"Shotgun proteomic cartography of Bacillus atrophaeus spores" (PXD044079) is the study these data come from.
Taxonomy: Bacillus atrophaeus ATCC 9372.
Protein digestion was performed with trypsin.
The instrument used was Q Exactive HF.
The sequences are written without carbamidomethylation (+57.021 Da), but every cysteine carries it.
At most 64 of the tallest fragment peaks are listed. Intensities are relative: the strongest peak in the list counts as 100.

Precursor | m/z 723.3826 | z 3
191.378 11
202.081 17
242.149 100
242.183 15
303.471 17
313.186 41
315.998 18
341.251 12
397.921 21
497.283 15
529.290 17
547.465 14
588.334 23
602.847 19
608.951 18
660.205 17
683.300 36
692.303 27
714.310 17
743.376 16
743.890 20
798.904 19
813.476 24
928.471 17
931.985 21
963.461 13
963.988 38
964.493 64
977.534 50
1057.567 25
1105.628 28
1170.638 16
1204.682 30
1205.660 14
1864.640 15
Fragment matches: 242.15 (b2) | 313.19 (b3) | 497.28 (y9-CH4SO²⁺) | 529.29 (y9²⁺) | 588.33 (y5) | 743.38 (y13²⁺) | 798.90 (y14-NH3²⁺) | 813.48 (y7) | 928.47 (y16²⁺) | 931.99 (y17-CH4SO²⁺) | 963.99 (y17²⁺) | 964.49 (y17²⁺+i) | 1057.57 (y9) | 1170.64 (y10)
Match: LQALEQAEDLPM(+15.99)PKPDKTK (confidence 90%)
Mods: oxidation on M12 | Monoisotopic mass: 2167.1195 Da | Precursor mass error: +3.0 ppm | Share of listed intensity explained: 50% | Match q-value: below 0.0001 | Protein match: FeS assembly protein SufD (BATR1942_14265, A0ABM5M137) | Taxon: Bacillus atrophaeus | Measured neutral mass: 2167.126 Da | Order not fixed by the main ion series: L1-Q2, L4-Q6, A7-D9, P11-M12, P13-K14, P15-K19